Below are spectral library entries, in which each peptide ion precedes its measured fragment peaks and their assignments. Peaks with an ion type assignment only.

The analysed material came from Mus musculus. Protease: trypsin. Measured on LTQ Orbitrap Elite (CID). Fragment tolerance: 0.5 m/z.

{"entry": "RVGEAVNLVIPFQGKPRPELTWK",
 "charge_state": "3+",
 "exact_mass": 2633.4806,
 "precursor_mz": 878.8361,
 "x": [333.4, 420.4, 469.9, 513.6, 547.3, 726.5, 773.7, 792.6, 839.5, 840.7, 898.6, 938.7, 939.6, 1023.8, 1026.8, 1027.8, 1051.7, 1130.8, 1142.8, 1152.0, 1152.8, 1193.8, 1212.0, 1212.9, 1244.9],
 "I": [20, 8, 5, 6, 9, 44, 10, 15, 34, 15, 7, 56, 29, 41, 38, 31, 100, 7, 9, 5, 6, 8, 22, 7, 17],
 "ann": ["y2", "b8++", "b9++", "b5", "y4", "b7", "y6", "y13++", "b8", "b8 13C", "y15++", "b9", "b9 13C", "a10", "y8", "y8 13C", "b10", "b11-H2O", "b21-H2O++", "b21++", "y20-H2O++", "y10-H2O", "y10", "y10 13C", "b22++"]}
Confidence in the match: almost certain

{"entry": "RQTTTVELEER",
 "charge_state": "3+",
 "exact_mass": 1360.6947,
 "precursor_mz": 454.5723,
 "x": [175.3, 285.3, 304.3, 335.5, 338.3, 344.5, 388.2, 408.9, 433.4, 434.4, 438.5, 465.6, 487.5, 546.6, 588.4, 589.5, 675.4, 676.6, 687.6, 688.6, 816.5, 817.7, 875.7],
 "I": [23, 10, 22, 29, 7, 10, 18, 20, 69, 20, 6, 16, 11, 79, 59, 14, 100, 37, 42, 10, 30, 12, 6],
 "ann": ["y1", "b2", "y2", "b6-H2O++", "y5++", "b6++", "y6++", "b7++", "y3", "y3 13C", "y7++", "b8++", "b4", "y4", "b5", "b5 13C", "y5", "y5 13C", "b6", "b6 13C", "b7", "b7 13C", "y7"]}
Confidence in the match: almost certain

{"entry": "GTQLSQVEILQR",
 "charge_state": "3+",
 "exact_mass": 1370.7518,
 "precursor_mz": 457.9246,
 "x": [175.2, 299.4, 303.3, 308.5, 358.0, 416.5, 417.5, 422.4, 443.1, 529.3, 530.4, 615.6, 616.6, 658.5, 659.5, 757.5, 758.4],
 "I": [14, 29, 21, 34, 57, 69, 13, 44, 84, 40, 15, 100, 33, 75, 12, 26, 11],
 "ann": ["y1", "b6-H2O++", "y2", "b6++", "b7++", "y3", "y3 13C", "b8++", "y7++", "y4", "y4 13C", "b6", "b6 13C", "y5", "y5 13C", "y6", "y6 13C"]}
Confidence in the match: almost certain

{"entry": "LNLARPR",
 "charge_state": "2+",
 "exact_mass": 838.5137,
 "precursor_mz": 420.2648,
 "x": [158.1, 175.2, 200.1, 211.2, 228.1, 254.3, 272.1, 341.3, 363.9, 394.4, 411.3, 428.4, 482.3, 483.4, 499.4, 568.5, 595.4, 612.5, 613.3, 665.6],
 "I": [10, 23, 23, 20, 100, 46, 63, 15, 12, 4, 41, 8, 54, 7, 33, 26, 40, 24, 4, 11],
 "ann": ["y1-NH3", "y1", "a2", "b2-NH3", "b2", "y2-H2O", "y2", "b3", "y6++", "b4-H2O", "precursor-H2O++", "y3", "y4-NH3", "y4-NH3 13C", "y4", "b5", "y5-NH3", "y5", "y5 13C", "b6"]}
Confidence in the match: almost certain